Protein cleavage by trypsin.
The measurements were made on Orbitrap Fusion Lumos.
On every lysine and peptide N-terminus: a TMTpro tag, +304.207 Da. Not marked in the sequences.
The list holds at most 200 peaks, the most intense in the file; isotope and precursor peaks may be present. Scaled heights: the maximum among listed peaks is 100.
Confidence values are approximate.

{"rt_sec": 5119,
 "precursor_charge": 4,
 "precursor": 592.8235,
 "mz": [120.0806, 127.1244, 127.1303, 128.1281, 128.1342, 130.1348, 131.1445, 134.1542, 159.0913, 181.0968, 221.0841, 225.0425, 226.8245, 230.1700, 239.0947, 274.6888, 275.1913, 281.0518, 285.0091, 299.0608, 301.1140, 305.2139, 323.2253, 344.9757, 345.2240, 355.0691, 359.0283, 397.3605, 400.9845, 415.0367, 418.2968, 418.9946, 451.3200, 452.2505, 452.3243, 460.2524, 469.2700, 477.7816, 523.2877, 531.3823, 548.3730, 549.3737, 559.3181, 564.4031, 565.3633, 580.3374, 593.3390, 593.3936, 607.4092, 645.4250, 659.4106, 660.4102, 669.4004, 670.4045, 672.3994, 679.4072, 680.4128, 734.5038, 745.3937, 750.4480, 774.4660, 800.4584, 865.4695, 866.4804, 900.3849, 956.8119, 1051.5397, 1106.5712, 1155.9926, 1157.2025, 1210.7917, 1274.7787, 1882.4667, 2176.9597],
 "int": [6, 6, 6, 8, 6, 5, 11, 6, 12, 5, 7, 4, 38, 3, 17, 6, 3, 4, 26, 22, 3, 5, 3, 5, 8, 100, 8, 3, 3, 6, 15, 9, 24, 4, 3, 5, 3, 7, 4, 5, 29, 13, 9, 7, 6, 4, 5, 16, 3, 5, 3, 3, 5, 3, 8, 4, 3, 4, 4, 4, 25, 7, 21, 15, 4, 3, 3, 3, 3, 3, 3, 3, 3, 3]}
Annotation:
ion	m/z
y1 +K	451.3200
y2 +P	548.3730
y2^2+	274.6888
b1 +I	418.2968
b2 +F	565.3633
b3 +N	679.4072
b4 +A	750.4480
b5 +D	865.4695
b6 +W	1051.5397
y3-NH3	659.4106
int. NAD	301.1140
immonium F	120.0806
immonium W	159.0913
cleaved tag	305.2139
reporter	127.1244
reporter	127.1303
reporter	128.1281
reporter	128.1342
reporter	130.1348
reporter	131.1445
reporter	134.1542
y2^2+ isotope	275.1913
y1 isotope	452.3243
y2 isotope	549.3737
b3 isotope	680.4128
b5 isotope	866.4804
Candidate: IFNADWVIDGEQQPK
Probability correct: 0.99
Mods: only the fixed ones
Chemical formula: C96[13C]14H168N22[15N]4O31
Theoretical neutral mass: 2367.2720 Da
Precursor mass error: -3.0 ppm
Matched intensity: 34%
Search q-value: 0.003